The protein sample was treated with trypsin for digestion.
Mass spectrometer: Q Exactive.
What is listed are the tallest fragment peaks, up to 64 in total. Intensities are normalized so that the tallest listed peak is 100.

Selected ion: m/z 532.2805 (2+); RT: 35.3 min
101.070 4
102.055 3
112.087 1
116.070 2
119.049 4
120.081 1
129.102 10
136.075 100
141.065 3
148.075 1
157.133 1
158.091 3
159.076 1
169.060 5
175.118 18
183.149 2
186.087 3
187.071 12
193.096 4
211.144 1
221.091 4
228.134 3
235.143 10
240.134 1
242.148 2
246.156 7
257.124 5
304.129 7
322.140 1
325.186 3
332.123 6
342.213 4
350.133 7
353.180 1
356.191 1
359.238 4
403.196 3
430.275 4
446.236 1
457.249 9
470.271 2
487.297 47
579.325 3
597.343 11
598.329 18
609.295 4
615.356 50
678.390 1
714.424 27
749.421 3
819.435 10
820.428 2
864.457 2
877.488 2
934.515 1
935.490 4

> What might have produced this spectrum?
EGYVQGAIAR
Estimated confidence: 99%

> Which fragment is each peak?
{"Y immonium": 136.08, "y6": 615.36, "y5": 487.30, "y7": 714.42, "y6-NH3": 598.33, "y1": 175.12, "b2": 187.07, "b3": 350.13, "y2": 246.16, "b3-H2O": 332.12, "b2-H2O": 169.06, "internal QGA": 257.12, "internal GY-CO": 193.10, "internal GY": 221.09, "y4": 430.28, "Q immonium": 101.07, "y3": 359.24, "y3-NH3": 342.21, "internal VQ": 228.13, "y1-NH3": 158.09, "a1": 102.06, "internal QG": 186.09, "internal GAI": 242.15, "y8": 877.49, "y5-NH3": 470.27, "internal VQGA": 356.19, "a3": 322.14, "a2": 159.08, "R-NH3 immonium": 112.09, "y9": 934.52}

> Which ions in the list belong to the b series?
b2 and b3.